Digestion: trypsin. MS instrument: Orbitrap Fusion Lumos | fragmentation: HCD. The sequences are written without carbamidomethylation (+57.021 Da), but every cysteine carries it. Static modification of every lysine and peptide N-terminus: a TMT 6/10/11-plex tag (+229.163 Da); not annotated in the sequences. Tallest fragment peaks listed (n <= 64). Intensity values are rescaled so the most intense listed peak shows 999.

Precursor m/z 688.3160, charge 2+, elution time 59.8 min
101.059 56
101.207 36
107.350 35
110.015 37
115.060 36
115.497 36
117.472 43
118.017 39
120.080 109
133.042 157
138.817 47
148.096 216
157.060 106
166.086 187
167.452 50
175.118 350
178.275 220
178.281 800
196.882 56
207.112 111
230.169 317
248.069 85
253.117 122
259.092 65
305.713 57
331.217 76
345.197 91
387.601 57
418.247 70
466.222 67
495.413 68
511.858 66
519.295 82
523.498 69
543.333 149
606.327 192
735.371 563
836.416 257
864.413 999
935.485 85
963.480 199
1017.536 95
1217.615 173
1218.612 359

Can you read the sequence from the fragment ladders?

The neutral mass of the precursor (m/z 688.3160, 2+) is 1374.617 Da.

b series, read from the N-terminus, starting from a proton (1.007):
b1 331.217: +330.210 = T with the terminal +229.16
b2 418.247: +87.030 = S
b3 519.295: +101.048 = T
b4 606.327: +87.032 = S
b5 735.371: +129.044 = E
b6 864.413: +129.042 = E
b7 963.480: +99.067 = V
What remains between the final b ion and the whole peptide (MH+, less water)? 394.13 = a gap that this step does not resolve

Together the steps give TSTSEEV{394.13}, with each open stretch written as its mass.

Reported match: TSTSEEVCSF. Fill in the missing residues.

- C(cam)SF: calculated 394.131, observed 394.13
Its calculated mass is 1374.618 Da, and the precursor gives 1374.617.

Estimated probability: 0.99
Annotation:
120.080  F immonium
133.042  C(cam) immonium
166.086  y1
230.169  tag ion
253.117  y2
331.217  b1
418.247  b2
519.295  b3
606.327  b4
735.371  b5
836.416  a6
864.413  b6
935.485  a7
963.480  b7